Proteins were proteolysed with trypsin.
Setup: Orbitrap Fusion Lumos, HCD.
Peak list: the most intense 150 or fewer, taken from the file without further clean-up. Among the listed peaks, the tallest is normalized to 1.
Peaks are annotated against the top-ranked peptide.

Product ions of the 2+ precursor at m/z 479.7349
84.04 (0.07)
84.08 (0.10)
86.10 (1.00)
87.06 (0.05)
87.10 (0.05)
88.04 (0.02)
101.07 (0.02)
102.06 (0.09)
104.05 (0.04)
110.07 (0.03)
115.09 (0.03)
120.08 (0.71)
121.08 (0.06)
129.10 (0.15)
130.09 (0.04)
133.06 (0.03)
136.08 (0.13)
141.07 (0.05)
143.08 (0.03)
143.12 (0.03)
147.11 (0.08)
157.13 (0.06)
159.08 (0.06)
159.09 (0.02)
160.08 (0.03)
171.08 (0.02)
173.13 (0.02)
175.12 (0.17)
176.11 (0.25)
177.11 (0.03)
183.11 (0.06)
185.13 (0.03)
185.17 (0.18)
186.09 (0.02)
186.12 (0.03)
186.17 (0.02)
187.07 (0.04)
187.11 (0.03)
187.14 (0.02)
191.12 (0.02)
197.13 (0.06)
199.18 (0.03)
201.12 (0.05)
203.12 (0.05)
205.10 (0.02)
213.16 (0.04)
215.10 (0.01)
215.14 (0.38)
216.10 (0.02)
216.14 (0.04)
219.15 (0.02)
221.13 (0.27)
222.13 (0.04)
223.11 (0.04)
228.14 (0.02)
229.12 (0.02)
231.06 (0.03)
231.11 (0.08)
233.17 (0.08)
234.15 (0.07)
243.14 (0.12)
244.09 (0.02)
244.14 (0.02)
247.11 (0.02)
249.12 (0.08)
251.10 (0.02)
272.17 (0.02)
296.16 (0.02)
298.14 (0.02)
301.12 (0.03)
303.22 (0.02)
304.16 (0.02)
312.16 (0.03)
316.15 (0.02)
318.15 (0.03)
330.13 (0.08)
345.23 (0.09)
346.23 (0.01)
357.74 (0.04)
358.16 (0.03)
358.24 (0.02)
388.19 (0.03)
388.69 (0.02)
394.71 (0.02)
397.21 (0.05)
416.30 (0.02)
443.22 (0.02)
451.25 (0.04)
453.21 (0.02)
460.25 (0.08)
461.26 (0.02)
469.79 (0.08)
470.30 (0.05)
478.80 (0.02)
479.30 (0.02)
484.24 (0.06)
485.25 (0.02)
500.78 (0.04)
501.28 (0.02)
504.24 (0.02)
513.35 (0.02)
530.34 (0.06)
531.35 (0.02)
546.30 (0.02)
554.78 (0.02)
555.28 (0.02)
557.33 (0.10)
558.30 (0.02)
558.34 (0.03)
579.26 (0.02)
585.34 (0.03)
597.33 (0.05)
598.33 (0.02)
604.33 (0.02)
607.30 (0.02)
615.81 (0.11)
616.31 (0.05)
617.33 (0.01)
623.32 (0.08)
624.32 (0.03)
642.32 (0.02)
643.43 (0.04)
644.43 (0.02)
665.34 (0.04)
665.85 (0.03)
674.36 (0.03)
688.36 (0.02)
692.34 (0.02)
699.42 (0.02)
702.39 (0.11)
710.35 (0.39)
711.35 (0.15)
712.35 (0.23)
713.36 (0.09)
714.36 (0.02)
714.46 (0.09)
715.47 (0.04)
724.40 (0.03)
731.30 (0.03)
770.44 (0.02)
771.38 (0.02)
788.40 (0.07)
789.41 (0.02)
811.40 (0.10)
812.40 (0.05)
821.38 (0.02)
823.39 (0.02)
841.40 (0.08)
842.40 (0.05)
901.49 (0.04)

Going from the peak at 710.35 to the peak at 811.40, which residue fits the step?
Delta = 101.05; match: threonine (T) (residue mass 101.05).

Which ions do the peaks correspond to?
y1+ 175.12
y3+ 345.23
y4+ 460.25
y5+ 623.32
y6+ 710.35
y7+ 811.40
b2+ 249.12
y6-H2O+ 692.34
b2-H2O+ 231.11
b3-H2O+ 318.15
a2+ 221.13
imm(D) 88.04
imm(F) 120.08
imm(Y) 136.08
imm(F) iso1 121.08
a2+ iso1 222.13
y3+ iso1 346.23
y4+ iso1 461.26
y5+ iso1 624.32
y6+ iso1 711.35
y7+ iso1 812.40

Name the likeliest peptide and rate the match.
1. FTSYDAVR	very high, 99%

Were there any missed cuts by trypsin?
No missed cleavages.